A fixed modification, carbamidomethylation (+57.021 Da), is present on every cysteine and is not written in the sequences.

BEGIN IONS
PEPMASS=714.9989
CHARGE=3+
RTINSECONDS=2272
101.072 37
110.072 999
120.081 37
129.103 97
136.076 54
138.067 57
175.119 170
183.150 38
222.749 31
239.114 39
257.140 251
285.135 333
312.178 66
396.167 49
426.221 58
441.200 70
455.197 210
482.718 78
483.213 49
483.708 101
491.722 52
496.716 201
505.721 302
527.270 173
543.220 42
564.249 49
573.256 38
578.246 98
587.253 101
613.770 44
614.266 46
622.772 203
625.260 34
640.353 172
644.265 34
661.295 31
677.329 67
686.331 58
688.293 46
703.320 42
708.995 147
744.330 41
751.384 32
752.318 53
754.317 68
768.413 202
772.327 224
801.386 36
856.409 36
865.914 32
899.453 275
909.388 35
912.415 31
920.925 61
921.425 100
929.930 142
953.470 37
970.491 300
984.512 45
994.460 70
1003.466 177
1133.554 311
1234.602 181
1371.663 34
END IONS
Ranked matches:
1. HFEETQHTYAMQLTNHR: 0.99
Modified residues: none
Chemical formula: C92H135N29O29S
Theoretical neutral mass: 2141.9701 Da
Intensity explained: 88%
Bonds covered: 15 of 16
Measured neutral mass: 2141.975 Da
Order not fixed by the main ion series: none
Fragment assignments: y1 = 175.119; y2 = 312.178; y3 = 426.221; y4 = 527.270; y5 = 640.353; y6 = 768.413; y7 = 899.453; y8 = 970.491; y9 = 1133.554; y10 = 1234.602; y11 = 1371.663; y11++ = 686.331; y15++ = 929.930; y16++ = 1003.466; b2 = 285.135; b4 = 543.220; b5 = 644.265; b6 = 772.327; b7 = 909.388; b7++ = 455.197; b8++ = 505.721; b9++ = 587.253; b10++ = 622.772; b11++ = 688.293; b12++ = 752.318; y6-NH3 = 751.384; y8-NH3 = 953.470; y11-H2O++ = 677.329; y14-H2O++ = 856.409; y15-H2O++ = 920.925; y15-NH3++ = 921.425; y16-H2O++ = 994.460; b3-H2O = 396.167; b6-H2O = 754.317; b8-H2O++ = 496.716; b9-H2O++ = 578.246; b10-H2O++ = 613.770; a2 = 257.140; a6 = 744.330; precursor-H2O+++ = 708.995; int(HT) = 239.114; imm(Q) = 101.072; imm(H) = 110.072; imm(F) = 120.081; imm(Y) = 136.076; b10-H2O++ M+1 = 614.266

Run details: Species sampled: Homo sapiens. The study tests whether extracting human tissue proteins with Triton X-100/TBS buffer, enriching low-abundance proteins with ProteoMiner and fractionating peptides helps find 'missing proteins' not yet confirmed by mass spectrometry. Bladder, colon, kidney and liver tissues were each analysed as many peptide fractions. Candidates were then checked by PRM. Protein digestion was performed with trypsin. Peptides were fragmented with HCD.